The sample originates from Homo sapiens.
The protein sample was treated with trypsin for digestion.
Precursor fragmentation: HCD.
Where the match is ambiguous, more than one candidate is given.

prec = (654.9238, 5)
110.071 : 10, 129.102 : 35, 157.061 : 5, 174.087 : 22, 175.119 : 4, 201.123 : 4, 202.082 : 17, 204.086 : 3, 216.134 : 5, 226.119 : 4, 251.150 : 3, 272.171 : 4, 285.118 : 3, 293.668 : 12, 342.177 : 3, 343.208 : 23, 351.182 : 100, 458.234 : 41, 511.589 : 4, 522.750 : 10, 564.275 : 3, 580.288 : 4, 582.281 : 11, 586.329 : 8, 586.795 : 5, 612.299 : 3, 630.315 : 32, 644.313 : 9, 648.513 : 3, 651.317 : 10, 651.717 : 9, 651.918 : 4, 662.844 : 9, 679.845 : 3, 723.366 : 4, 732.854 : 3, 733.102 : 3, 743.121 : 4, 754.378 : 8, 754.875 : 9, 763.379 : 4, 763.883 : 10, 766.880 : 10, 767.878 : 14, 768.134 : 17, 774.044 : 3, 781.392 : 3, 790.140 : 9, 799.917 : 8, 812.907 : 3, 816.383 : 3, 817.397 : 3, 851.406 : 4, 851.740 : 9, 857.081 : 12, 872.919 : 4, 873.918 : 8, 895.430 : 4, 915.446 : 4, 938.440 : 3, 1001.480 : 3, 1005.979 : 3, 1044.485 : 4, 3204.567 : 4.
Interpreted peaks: 175.119 [y1], 272.171 [y2], 343.208 [y3], 458.234 [y4], 586.329 [y5], 293.668 [y5(2+)], 351.182 [y6(2+)], 816.383 [y7], 915.446 [y8], 1044.485 [y9], 522.750 [y9(2+)], 586.795 [y10(2+)], 630.315 [y11(2+)], 679.845 [y12(2+)], 723.366 [y13(2+)], 766.880 [y14(2+)], 511.589 [y14(3+)], 872.919 [y16(2+)], 582.281 [y16(3+)], 1001.480 [y18(2+)], 202.082 [b2], 763.379 [b13(2+)], 1005.979 [b18(2+)], 857.081 [b23(3+)], 895.430 [b24(3+)], 342.177 [y6-18(2+)], 285.118 [b3-18], 754.378 [b13-18(2+)], 754.875 [b13-17(2+)], 174.087 [a2], 651.317 [prec-17(5+)], 201.123 [int(SL)], 216.134 [int(SK)], 110.071 [immonium H], 763.883 [b13(2+) iso1]
Peptide call: NSTSLKEKEHNKEPDSSVSKEVDDKDAPR at M+1 0.90
Formula: C134H221N41O54
Calculated mass: 3268.5808 Da
Bond coverage: 17 of 28
From protein: Splicing regulatory glutamine/lysine-rich protein 1 (SREK1, Q8WXA9)
Residues: 454-482
Protein's organism: Homo sapiens
Stretches of unproven order: N1-S2, T3-N11, K12-E13, P14-D15